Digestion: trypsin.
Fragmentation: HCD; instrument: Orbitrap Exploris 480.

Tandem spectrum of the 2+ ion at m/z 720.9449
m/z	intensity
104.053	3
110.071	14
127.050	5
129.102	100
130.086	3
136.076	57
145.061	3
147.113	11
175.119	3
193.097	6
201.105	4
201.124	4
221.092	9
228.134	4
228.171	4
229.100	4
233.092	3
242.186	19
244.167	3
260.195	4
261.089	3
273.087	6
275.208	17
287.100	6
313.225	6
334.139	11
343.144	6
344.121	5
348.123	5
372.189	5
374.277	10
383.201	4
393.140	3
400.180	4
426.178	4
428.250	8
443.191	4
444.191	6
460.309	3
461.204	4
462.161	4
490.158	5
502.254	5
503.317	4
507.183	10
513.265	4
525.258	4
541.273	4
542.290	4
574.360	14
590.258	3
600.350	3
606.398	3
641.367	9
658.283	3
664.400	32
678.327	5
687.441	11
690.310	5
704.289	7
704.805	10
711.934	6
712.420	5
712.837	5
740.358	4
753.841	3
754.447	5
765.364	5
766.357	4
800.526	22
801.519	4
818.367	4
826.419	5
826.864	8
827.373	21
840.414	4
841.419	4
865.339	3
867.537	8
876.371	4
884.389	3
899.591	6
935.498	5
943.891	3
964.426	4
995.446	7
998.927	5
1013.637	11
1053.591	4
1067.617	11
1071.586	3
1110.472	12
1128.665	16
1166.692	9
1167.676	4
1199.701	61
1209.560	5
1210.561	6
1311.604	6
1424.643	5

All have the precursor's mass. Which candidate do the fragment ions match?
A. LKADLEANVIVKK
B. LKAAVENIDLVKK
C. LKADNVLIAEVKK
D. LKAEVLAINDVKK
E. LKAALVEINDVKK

Chosen: C (LKADNVLIAEVKK). Matched ions (b and y): 13 for A, 11 for B, 22 for C, 11 for D and 11 for E.

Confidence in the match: 0.99
Fragment ions: 129.102 y1-H2O, 130.086 y1-NH3, 147.113 y1, 242.186 b2, 275.208 y2, 313.225 b3, 374.277 y3, 428.250 b4, 503.317 y4, 542.290 b5, 574.360 y5, 600.350 y11++, 641.367 b6, 664.400 y12++, 687.441 y6, 711.934 p-H2O++, 712.420 p-NH3++, 754.447 b7, 800.526 y7, 867.537 b8, 899.591 y8, 1013.637 y9, 1067.617 b10, 1128.665 y10, 1166.692 b11, 1199.701 y11